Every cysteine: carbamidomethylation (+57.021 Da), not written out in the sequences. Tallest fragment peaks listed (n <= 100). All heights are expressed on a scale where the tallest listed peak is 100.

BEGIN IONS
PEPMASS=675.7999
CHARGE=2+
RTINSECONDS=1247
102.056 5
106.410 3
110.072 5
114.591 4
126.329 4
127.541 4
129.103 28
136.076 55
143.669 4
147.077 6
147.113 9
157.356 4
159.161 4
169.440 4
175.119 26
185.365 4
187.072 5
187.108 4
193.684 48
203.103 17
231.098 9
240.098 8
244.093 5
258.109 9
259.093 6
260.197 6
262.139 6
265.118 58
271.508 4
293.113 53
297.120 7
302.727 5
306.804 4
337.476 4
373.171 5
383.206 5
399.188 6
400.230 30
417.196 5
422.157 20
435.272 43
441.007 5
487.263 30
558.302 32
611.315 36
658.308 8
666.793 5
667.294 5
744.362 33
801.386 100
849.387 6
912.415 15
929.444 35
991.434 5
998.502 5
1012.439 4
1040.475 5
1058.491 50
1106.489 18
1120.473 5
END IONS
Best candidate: YQ(deam)EQGGEASPQR 99%
Precursor mass error: +0.4 ppm
Measured neutral mass: 1349.585 Da
Labelled peaks:
801.39,y8
265.12,a2
136.08,immonium Y
293.11,b2
1058.49,y10
929.44,y9
744.36,y7
558.30,y5
400.23,y3
487.26,y4
175.12,y1
422.16,b3
912.42,y9-NH3
231.10,int. Q(deam)E-CO
258.11,int. EQ
240.10,int. EQ-H2O
259.09,int. Q(deam)E
383.21,y3-NH3
102.06,immonium E
187.07,int. GE
244.09,int. GGE
667.29,p-H2O 2+ iso1
666.79,p-H2O 2+
1040.48,y10-H2O

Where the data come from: Sample: Homo sapiens. Sample conditions: material: saliva; clinical group: healthy; fraction: 8. Digestion of the proteins employed trypsin. Precursors were fragmented using HCD.